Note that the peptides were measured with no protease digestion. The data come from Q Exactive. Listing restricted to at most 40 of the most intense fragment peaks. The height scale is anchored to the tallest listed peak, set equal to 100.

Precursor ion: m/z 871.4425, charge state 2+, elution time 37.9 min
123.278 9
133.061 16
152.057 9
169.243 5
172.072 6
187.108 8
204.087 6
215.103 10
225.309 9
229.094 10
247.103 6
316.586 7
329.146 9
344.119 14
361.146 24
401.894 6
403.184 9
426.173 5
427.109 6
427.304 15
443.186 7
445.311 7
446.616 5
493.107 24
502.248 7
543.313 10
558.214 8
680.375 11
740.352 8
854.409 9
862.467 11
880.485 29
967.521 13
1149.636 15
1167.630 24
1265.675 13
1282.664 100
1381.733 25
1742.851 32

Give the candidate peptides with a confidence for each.
VDSKLHSISSIDVNGGN
Posterior probability: 99%

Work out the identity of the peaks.
| m/z | ion |
|---|---|
| 133.061 | y1 |
| 172.072 | y2-H2O |
| 187.108 | a2 |
| 215.103 | b2 |
| 229.094 | y3-H2O |
| 247.103 | y3 |
| 329.146 | int DVN |
| 344.119 | y4-NH3 |
| 361.146 | y4 |
| 403.184 | int SSID |
| 443.186 | y5-NH3 |
| 543.313 | b5 |
| 558.214 | y6-NH3 |
| 680.375 | b6 |
| 880.485 | b8 |
| 967.521 | b9 |
| 1149.636 | b11-H2O |
| 1167.630 | b11 |
| 1282.664 | b12 |
| 1381.733 | b13 |

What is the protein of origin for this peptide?
Low-density lipoprotein receptor (LDLR, P01130), residues 578 to 594.